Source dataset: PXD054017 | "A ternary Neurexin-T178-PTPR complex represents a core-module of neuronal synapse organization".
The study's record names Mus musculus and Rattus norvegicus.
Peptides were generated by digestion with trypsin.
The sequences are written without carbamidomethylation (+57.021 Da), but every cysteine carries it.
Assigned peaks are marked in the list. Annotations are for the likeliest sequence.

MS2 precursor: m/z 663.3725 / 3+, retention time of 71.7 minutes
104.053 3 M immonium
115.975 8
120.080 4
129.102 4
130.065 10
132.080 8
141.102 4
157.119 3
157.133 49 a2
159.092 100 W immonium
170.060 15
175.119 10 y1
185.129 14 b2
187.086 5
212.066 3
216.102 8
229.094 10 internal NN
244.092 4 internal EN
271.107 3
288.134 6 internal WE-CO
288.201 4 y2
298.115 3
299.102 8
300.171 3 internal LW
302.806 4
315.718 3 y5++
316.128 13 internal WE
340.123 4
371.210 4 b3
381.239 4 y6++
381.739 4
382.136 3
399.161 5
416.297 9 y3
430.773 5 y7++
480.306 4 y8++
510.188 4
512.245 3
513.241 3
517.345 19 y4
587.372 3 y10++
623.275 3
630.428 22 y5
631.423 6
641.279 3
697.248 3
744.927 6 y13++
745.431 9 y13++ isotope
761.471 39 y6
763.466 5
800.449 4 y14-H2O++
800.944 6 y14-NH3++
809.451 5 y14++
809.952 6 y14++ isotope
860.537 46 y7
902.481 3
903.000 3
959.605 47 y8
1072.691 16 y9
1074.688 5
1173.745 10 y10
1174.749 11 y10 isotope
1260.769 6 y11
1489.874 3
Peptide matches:
1) ALWENNSTIVVMLTKLR [99%]
Elemental formula: C89H150N24O25S; Theoretical neutral mass: 1987.0925 Da; Mass error: +1.6 ppm; Share of listed intensity explained: 77%; Backbone bonds with an ion: 14 of 16; Order not fixed by the main ion series: A1-L2